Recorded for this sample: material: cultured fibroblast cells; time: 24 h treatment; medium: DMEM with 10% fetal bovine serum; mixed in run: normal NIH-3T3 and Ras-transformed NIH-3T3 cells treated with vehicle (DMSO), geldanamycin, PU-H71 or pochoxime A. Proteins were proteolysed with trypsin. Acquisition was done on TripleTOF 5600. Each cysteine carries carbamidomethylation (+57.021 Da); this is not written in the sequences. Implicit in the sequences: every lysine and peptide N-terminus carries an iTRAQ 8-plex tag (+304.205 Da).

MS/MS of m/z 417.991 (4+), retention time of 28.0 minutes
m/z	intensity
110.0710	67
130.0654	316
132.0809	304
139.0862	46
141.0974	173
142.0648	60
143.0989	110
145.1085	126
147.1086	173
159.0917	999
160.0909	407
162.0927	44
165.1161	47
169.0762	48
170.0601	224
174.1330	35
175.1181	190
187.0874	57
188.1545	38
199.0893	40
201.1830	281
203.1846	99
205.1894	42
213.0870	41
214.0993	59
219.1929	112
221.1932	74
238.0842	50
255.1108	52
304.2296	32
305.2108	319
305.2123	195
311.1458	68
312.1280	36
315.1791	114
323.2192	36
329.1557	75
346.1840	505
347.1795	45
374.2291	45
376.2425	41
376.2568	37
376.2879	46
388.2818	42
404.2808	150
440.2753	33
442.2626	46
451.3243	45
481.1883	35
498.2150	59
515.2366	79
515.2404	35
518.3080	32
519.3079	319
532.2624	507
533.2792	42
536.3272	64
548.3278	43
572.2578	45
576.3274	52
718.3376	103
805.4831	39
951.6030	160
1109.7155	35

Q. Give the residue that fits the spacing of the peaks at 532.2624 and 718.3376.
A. The difference is 186.0752, which corresponds to tryptophan (W), residue mass 186.0793.

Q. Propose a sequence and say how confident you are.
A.
#1 VDKWWGNR [firm]

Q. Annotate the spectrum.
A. immonium W 159.0917, y1 175.1181, tag ion 305.2123, y3-NH3 329.1557, y3 346.1840, a1 376.2879, b1 404.2808, y4-NH3 515.2366, b2 519.3079, y4 532.2624, y5 718.3376, b3 951.6030

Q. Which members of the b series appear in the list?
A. b1, b2 and b3.